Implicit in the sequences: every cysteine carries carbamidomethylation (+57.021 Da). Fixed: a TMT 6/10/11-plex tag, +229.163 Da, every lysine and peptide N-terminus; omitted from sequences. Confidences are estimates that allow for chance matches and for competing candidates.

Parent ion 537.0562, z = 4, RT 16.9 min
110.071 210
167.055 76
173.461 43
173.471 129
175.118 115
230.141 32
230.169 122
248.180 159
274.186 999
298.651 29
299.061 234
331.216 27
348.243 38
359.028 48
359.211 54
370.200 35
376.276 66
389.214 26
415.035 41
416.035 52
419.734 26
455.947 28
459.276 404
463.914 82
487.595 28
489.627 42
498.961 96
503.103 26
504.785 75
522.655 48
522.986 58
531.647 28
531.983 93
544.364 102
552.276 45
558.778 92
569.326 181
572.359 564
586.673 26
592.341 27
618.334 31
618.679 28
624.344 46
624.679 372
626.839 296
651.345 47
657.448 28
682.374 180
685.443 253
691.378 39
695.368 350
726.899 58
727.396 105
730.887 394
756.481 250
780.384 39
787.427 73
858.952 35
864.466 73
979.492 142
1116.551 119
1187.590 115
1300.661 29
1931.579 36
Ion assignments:
110.071: Imm-H
175.118: y1
230.169: tag ion
274.186: y2
331.216: b1
389.214: y3
455.947: b8(3+)
459.276: b2
463.914: y9(3+)
487.595: y10(3+)
498.961: b9(3+)
504.785: b7(2+)
531.983: b10(3+)
544.364: a3
552.276: y4
569.326: y7(2+)
572.359: b3
624.679: b12(3+)
626.839: y8(2+)
651.345: y5
657.448: a4
685.443: b4
695.368: y9(2+)
730.887: y10(2+)
756.481: b5
780.384: y6
787.427: y11(2+)
Ranking:
1. TQLIAHDKEVYDVR | firm
Theoretical neutral mass: 2144.1995 Da; Mass error: -1.8 ppm; Explained intensity: 68%; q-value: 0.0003; Protein: Putative WD repeat protein (CTHT_0047760, G0SAT9); Protein positions: 390-403; Taxon: Chaetomium thermophilum; Precursor neutral mass: 2144.196 Da

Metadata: The material is from Thermochaetoides thermophila. For digestion, trypsin was used. Instrument: Q Exactive Plus, HCD.